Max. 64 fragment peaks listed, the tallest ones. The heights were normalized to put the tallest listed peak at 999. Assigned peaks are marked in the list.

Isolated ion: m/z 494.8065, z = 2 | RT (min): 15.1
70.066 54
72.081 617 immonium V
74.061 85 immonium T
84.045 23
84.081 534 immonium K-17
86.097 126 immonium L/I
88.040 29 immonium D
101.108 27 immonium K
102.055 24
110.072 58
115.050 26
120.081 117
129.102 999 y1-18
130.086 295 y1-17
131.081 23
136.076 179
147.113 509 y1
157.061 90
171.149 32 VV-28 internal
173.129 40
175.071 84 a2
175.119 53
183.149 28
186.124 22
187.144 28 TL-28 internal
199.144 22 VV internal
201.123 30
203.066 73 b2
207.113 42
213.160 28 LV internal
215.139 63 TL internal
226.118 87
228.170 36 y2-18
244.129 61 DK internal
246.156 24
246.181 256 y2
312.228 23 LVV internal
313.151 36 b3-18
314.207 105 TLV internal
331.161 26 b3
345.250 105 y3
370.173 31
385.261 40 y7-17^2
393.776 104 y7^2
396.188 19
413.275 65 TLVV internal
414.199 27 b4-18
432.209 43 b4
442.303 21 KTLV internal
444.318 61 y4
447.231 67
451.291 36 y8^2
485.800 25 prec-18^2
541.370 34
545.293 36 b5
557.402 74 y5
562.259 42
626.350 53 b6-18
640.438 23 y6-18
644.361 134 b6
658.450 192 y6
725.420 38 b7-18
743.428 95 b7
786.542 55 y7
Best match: SDKTLVVVK
Est. probability: 99%
Mods: none
Molecular formula: C44H81N11O14
Observed mass: 987.598 Da
Residues whose order the peaks leave open: none

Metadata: Species: Roseburia intestinalis L1-82. Recorded for this sample: strain: L1-82; genome: PRJNA30005; medium: YCFA with 0.5% acetylated galactoglucomannan; time: mid-exponential phase. Digested with trypsin. The instrument in this experiment was Q Exactive; ions were fragmented by HCD.